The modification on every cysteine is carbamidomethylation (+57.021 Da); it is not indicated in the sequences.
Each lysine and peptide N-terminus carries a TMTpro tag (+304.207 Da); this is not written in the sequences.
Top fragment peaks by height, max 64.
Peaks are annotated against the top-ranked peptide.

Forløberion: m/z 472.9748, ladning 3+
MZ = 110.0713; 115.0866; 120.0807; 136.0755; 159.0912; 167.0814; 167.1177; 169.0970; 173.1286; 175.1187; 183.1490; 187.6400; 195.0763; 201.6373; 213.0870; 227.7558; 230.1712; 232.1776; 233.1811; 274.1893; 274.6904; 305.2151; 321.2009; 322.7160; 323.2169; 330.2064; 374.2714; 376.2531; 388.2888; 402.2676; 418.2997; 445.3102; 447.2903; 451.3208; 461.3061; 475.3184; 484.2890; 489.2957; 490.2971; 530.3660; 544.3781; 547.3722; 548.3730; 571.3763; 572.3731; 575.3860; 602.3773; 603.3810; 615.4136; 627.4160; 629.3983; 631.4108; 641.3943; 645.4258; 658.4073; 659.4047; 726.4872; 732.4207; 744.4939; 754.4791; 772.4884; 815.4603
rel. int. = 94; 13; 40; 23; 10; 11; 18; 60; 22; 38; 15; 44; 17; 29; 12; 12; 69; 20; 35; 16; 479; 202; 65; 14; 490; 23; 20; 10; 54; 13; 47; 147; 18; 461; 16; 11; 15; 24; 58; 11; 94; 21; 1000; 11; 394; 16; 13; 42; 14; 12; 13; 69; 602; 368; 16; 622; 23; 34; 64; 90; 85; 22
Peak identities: 451.32: y1 +K | 548.37: y2 +P | 274.69: y2^2 | 645.43: y3 +P | 323.22: y3^2 | 402.27: b1 +P | 572.37: b3 +AV | 659.40: b4 +S | 772.49: b5 +L | 530.37: y2-18 | 627.42: y3-18 | 641.39: b4-18 | 754.48: b5-18 | 374.27: a1 | 445.31: a2 | 544.38: a3 | 631.41: a4 | 744.49: a5 | 305.22: whole tag
Best match: PAVSLPPK (very high)
Chemical formula: C54[13C]14H115N11[15N]4O16
Calculated mass: 1415.8997 Da
Mass error: +2.0 ppm
Explained intensity: 82%
Backbone bonds with an ion: 6 of 7
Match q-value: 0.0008
From protein: N-alpha-acetyltransferase 15, NatA auxiliary subunit (NAA15, Q9BXJ9)
Protein positions: 2-9
Taxon: Homo sapiens
Neutral mass: 1415.903 Da

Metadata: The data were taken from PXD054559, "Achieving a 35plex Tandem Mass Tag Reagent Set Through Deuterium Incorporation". Source organism: Homo sapiens. Conditions of this sample: material: cells. Digestion enzyme: trypsin. Note that fragmentation was by HCD.